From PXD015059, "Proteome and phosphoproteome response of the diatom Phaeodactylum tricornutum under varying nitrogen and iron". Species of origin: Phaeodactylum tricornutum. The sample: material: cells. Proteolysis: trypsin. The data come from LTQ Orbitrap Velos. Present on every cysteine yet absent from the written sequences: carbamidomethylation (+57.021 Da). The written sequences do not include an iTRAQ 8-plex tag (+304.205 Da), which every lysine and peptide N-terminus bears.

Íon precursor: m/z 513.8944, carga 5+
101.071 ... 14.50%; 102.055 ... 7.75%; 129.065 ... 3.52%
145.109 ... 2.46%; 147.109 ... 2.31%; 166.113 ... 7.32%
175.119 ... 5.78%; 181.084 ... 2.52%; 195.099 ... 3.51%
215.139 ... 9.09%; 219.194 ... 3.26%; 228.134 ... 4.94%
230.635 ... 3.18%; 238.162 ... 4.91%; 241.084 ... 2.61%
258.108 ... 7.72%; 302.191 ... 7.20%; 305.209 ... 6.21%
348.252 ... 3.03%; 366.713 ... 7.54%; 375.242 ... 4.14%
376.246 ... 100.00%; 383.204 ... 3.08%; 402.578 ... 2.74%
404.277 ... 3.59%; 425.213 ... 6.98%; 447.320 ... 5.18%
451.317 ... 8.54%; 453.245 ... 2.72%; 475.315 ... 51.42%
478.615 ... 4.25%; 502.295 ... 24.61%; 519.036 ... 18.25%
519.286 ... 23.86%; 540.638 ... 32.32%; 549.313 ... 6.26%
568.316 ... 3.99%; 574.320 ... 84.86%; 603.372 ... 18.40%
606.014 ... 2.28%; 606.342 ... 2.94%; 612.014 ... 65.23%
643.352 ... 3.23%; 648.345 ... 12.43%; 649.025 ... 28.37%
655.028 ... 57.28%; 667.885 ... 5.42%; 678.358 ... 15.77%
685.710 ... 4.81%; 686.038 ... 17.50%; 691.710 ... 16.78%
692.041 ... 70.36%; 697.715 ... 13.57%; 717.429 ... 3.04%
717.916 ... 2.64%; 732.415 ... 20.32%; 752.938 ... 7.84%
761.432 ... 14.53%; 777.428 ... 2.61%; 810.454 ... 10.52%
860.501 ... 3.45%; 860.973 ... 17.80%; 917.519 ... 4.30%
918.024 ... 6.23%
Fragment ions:
- y1, 175.119
- y2²⁺, 166.113
- y3²⁺, 230.635
- y7³⁺, 402.578
- y8²⁺, 667.885
- y9²⁺, 717.429
- y9³⁺, 478.615
- y10²⁺, 752.938
- y10³⁺, 502.295
- y11²⁺, 810.454
- y11³⁺, 540.638
- y12²⁺, 860.973
- y12³⁺, 574.320
- y13²⁺, 917.519
- y13³⁺, 612.014
- y14³⁺, 655.028
- y15³⁺, 697.715
- b1, 376.246
- b2, 475.315
- b3, 603.372
- b4, 732.415
- a1, 348.252
- a2, 447.320
- internal LT, 215.139
- internal VQ, 228.134
- internal QE, 258.108
- imm(Q), 101.071
- imm(E), 102.055
- tag ion, 305.209
- y13²⁺ M+1, 918.024
Sequence: AVQELTDAVEALKEERR
Reliability: 0.99
Calculated monoisotopic mass: 2564.4383 Da
Error: -1.1 ppm
Cleavages seen: 13 of 16
Protein's organism: Phaeodactylum tricornutum
Observed mass: 2564.436 Da